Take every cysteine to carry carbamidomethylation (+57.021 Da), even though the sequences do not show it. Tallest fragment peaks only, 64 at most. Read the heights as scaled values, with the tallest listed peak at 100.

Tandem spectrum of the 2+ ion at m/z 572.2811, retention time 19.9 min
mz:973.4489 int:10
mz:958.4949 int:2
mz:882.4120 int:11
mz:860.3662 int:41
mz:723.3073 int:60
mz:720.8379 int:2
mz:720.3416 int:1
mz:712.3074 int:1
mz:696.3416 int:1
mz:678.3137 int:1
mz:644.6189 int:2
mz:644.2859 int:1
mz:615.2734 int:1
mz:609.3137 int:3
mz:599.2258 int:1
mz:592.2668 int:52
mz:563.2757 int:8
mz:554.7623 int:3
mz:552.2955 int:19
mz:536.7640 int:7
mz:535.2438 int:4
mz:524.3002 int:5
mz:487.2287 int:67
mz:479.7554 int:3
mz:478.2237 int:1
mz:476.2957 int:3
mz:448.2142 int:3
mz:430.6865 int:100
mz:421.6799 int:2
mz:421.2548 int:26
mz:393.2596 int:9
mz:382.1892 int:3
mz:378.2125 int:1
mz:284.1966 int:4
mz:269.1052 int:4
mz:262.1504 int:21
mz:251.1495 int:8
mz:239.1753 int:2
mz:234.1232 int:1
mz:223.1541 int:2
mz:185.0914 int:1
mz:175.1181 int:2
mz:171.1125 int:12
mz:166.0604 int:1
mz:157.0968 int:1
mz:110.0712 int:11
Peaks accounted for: 175.12: y1 | 262.15: y2 | 448.21: y4 | 535.24: y5 | 592.27: y6 | 723.31: y7 | 860.37: y8 | 430.69: y8++ | 973.45: y9 | 487.23: y9++ | 536.76: y10++ | 171.11: b2 | 284.20: b3 | 421.25: b4 | 552.30: b5 | 609.31: b6 | 696.34: b7 | 882.41: b9 | 421.68: y8-H2O++ | 478.22: y9-H2O++ | 393.26: a4 | 524.30: a5 | 563.28: precursor-H2O++ | 223.15: internal IH-CO | 251.15: internal IH | 269.11: internal HM | 382.19: internal IHM | 110.07: imm. H
Putative peptide: AVIHMGSGESR
Probability correct: 0.99
Modified residues: none
Chemical formula: C46H78N16O16S
Calculated monoisotopic mass: 1142.5502 Da
Precursor mass error: -2.3 ppm
Intensity explained: 94%
Bond coverage: 9 of 10
Precursor neutral mass: 1142.548 Da
Residues whose order the peaks leave open: G8-E9

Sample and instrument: The sample: run type: standard. These are HCD spectra. Sample: chemically synthesised peptides.